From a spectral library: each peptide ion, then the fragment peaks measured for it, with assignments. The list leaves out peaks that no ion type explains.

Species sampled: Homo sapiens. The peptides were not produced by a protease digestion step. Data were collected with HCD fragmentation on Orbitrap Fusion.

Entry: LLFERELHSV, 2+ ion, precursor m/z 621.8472
86.096 = 909 [immonium L/I]
110.071 = 1000 [immonium H]
120.081 = 256 [immonium F]
199.181 = 492 [a(2)]
205.118 = 118 [y(2)]
225.098 = 79 [int. HS]
227.176 = 169 [b(2)]
251.151 = 90 [int. LH]
324.166 = 100 [y(3)-H2O]
342.178 = 148 [y(3)]
508.762 = 102 [y(8)(2+)]
519.791 = 414 [b(8)(2+)]
554.303 = 153 [b(9)-H2O(2+)]
563.307 = 306 [b(9)(2+)]
565.304 = 75 [y(9)(2+)]
612.841 = 323 [parent-H2O(2+)]
659.388 = 136 [b(5)]
760.436 = 242 [a(6)]
788.431 = 387 [b(6)]
869.452 = 78 [y(7)]
873.520 = 477 [a(7)]
901.515 = 741 [b(7)]
1010.576 = 74 [a(8)]
1016.515 = 534 [y(8)]
1038.573 = 188 [b(8)]
1129.594 = 112 [y(9)]
Assignment confidence: high

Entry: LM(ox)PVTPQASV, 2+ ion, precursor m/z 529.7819
84.045 = 183 [immonium Q-NH3]
86.097 = 1000 [immonium L/I]
101.071 = 186 [immonium Q]
118.087 = 328 [y(1)]
131.082 = 78 [int. AS-CO]
159.077 = 180 [int. AS]
173.129 = 111 [int. VT-CO]
187.109 = 115 [y(2)-H2O]
197.130 = 195 [b(2)-CH4SO]
198.124 = 74 [int. PQ-CO]
201.124 = 122 [int. VT]
205.120 = 810 [y(2)]
226.120 = 482 [int. PQ]
258.146 = 75 [y(3)-H2O]
261.129 = 561 [b(2)]
276.157 = 177 [y(3)]
280.167 = 240 [int. PVT-H2O]
297.158 = 144 [int. PQA]
298.178 = 367 [int. PVT]
398.205 = 87 [int. TPQA]
457.251 = 510 [b(4)]
494.301 = 75 [b(5)-CH4SO]
501.271 = 580 [y(5)]
520.779 = 282 [parent-H2O(2+)]
523.290 = 123 [int. PVTPQ]
540.289 = 288 [b(5)-H2O]
558.300 = 862 [b(5)]
594.329 = 115 [int. PVTPQA]
602.320 = 316 [y(6)]
780.428 = 128 [y(8)-H2O]
783.412 = 387 [b(7)]
798.441 = 280 [y(8)]
854.451 = 592 [b(8)]
923.472 = 89 [b(9)-H2O]
941.482 = 76 [b(9)]
Assignment confidence: high

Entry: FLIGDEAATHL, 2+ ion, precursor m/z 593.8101
86.096 = 775 [immonium L/I]
110.071 = 344 [immonium H]
120.081 = 1000 [immonium F]
132.102 = 65 [y(1)]
233.165 = 974 [a(2)]
239.114 = 102 [int. TH]
251.150 = 100 [y(2)-H2O]
261.160 = 764 [b(2)]
269.161 = 345 [y(2)]
370.209 = 125 [y(3)]
374.244 = 129 [b(3)]
441.247 = 90 [y(4)]
463.732 = 165 [y(9)(2+)]
512.284 = 96 [y(5)]
528.263 = 107 [b(10)(2+)]
641.326 = 116 [y(6)]
756.351 = 122 [y(7)]
795.365 = 94 [y(8)-H2O]
813.373 = 886 [y(8)]
926.457 = 960 [y(9)]
Assignment confidence: high